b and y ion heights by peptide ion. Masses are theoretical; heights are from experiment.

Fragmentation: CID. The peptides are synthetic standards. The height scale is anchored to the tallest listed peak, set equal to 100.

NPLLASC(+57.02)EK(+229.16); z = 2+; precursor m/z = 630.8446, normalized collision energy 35
212.103 6 b2
325.187 28 b3
376.276 34 y1
412.213 3 y5²⁺
438.271 35 b4
468.755 2 y6²⁺
505.318 29 y2
509.308 34 b5
525.297 22 y7²⁺
573.823 31 y8²⁺
596.340 20 b6
665.349 36 y3
752.381 91 y4
756.371 7 b7
823.418 100 y5
885.413 14 b8
936.502 32 y6
1049.586 3 y7

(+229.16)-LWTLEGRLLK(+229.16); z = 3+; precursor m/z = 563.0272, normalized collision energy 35
343.254 9 b1
376.276 23 y1
408.287 100 y5²⁺
472.808 1 y6²⁺
489.360 23 y2
529.334 13 b2
543.319 15 b7²⁺
579.874 5 y8²⁺
599.861 2 b8²⁺
602.444 24 y3
630.381 10 b3
656.403 6 b9²⁺
672.914 39 y9²⁺
743.465 14 b4
758.545 4 y4
815.566 1 y5
872.508 41 b5
929.529 3 b6

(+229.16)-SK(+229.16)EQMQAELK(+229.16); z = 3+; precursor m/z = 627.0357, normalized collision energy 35
317.202 2 b1
337.734 3 b2²⁺
376.276 23 y1
402.255 26 b3²⁺
466.284 4 b4²⁺
474.773 1 y6²⁺
489.360 32 y2
531.805 26 b5²⁺
595.834 100 b6²⁺
603.323 1 y8²⁺
618.402 22 y3
674.460 1 b2
689.440 36 y4
695.874 41 b8²⁺
752.416 14 b9²⁺
781.952 7 y9²⁺
803.503 3 b3
817.498 16 y5
931.561 4 b4
948.539 7 y6
1062.602 3 b5
1076.597 5 y7
1190.660 1 b6
1205.640 1 y8
1390.740 2 b8

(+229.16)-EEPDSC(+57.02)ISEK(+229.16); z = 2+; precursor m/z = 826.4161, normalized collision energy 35
359.213 28 b1
376.276 31 y1
488.255 68 b2
505.318 13 y2
534.266 2 y7²⁺
585.308 5 b3
592.350 25 y3
700.335 100 b4
705.434 13 y4
787.367 13 b5
865.465 4 y5
947.398 6 b6
952.497 65 y6
1060.482 4 b7
1067.524 2 y7
1147.514 10 b8
1164.577 35 y8
1276.557 12 b9
1293.619 2 y9

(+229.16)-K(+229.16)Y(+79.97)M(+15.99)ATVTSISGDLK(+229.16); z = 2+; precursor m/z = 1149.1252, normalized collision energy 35
376.276 32 y1
489.360 74 y2
525.306 2 y8²⁺
587.428 16 b1
604.387 6 y3
625.364 1 y10²⁺
660.882 4 y11²⁺
661.408 10 y4
675.351 9 b7²⁺
718.867 4 b8²⁺
734.400 4 y12²⁺
748.440 30 y5
775.409 8 b9²⁺
818.925 10 b10²⁺
830.458 9 b2
847.435 4 b11²⁺
855.915 2 y13²⁺
861.524 18 y6
904.949 14 b12²⁺
948.556 25 y7
961.491 9 b13²⁺
977.493 16 b3
1048.530 22 b4
1049.604 100 y8
1248.646 8 b6
1249.720 12 y10
1320.757 7 y11
1349.694 3 b7
1436.726 2 b8
1467.793 10 y12
1549.810 7 b9
1636.842 2 b10
1693.864 3 b11
1710.822 7 y13
1808.891 30 b12
1921.975 8 b13

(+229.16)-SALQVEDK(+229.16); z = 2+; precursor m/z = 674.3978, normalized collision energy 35
317.202 12 b1
360.210 6 y4²⁺
376.276 93 y1
388.239 19 b2
491.303 26 y2
501.323 22 b3
620.345 30 y3
629.382 41 b4
719.414 21 y4
728.450 22 b5
847.472 22 y5
857.493 28 b6
960.556 17 y6
972.520 100 b7
1031.593 20 y7

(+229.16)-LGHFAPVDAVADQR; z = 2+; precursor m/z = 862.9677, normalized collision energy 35
303.178 37 y2
343.254 53 b1
400.276 53 b2
485.751 26 y9²⁺
489.242 11 y4
537.335 26 b3
569.316 11 b9²⁺
588.310 11 y5
618.851 11 b10²⁺
659.347 100 y6
684.403 42 b4
691.844 16 y13²⁺
711.883 5 b12²⁺
755.440 53 b5
774.374 11 y7
775.912 5 b13²⁺
970.495 47 y9
1041.532 37 y10
1066.588 84 b8
1137.625 11 b9
1188.601 26 y11
1236.694 11 b10
1325.660 11 y12
1382.681 21 y13
1422.758 68 b12
1550.816 16 b13

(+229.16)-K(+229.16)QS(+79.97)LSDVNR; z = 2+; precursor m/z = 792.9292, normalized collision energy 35
289.162 5 y2
352.190 8 y6²⁺
388.230 100 y3
435.689 2 y7²⁺
498.288 1 b4²⁺
499.719 4 y8²⁺
503.257 22 y4
541.804 6 b5²⁺
587.428 32 b1
590.289 23 y5
599.318 5 b6²⁺
648.852 4 b7²⁺
703.373 51 y6
705.873 16 b8²⁺
715.487 55 b2
870.372 9 y7
882.485 7 b3
995.569 3 b4
998.430 4 y8
1082.601 3 b5
1197.628 55 b6
1296.697 8 b7
1410.739 9 b8